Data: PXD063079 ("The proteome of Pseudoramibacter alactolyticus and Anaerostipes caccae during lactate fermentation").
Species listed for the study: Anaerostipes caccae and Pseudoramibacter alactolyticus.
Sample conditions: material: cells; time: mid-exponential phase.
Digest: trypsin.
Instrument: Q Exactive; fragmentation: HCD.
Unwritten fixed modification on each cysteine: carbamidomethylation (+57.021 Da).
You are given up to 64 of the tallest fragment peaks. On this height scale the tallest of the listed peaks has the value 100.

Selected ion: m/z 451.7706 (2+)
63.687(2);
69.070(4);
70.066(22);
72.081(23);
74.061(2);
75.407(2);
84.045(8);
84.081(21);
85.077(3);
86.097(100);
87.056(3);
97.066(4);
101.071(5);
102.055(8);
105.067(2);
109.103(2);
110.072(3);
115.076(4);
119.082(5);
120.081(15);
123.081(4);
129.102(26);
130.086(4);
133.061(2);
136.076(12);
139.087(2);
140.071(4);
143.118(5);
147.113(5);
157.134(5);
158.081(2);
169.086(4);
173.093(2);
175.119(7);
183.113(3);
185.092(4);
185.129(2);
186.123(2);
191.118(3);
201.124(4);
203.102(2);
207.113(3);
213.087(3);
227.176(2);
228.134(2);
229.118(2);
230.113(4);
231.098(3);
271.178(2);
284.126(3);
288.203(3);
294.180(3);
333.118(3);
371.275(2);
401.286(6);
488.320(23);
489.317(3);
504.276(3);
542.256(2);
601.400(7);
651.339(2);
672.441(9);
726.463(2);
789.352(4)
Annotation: 175.12 (y1 +R) | 288.20 (y2 +L) | 401.29 (y3 +L) | 488.32 (y4 +S) | 601.40 (y5 +L) | 672.44 (y6 +A) | 231.10 (b2 +ET) | 271.18 (y2-NH3) | 213.09 (b2-H2O) | 284.13 (b3-H2O) | 102.06 (a1) | 203.10 (a2) | 74.06 (immonium T) | 84.05 (immonium E-H2O) | 86.10 (immonium L/I)
Proposed peptides:
#1 ETALSLLR - 0.99
Mods: none
Molecular formula: C39H71N11O13
Calculated monoisotopic mass: 901.5233 Da
Precursor error: +3.7 ppm
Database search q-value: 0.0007
From protein: Cof-like hydrolase (ANACAC_00910, B0MBW7)
Measured neutral mass: 901.527 Da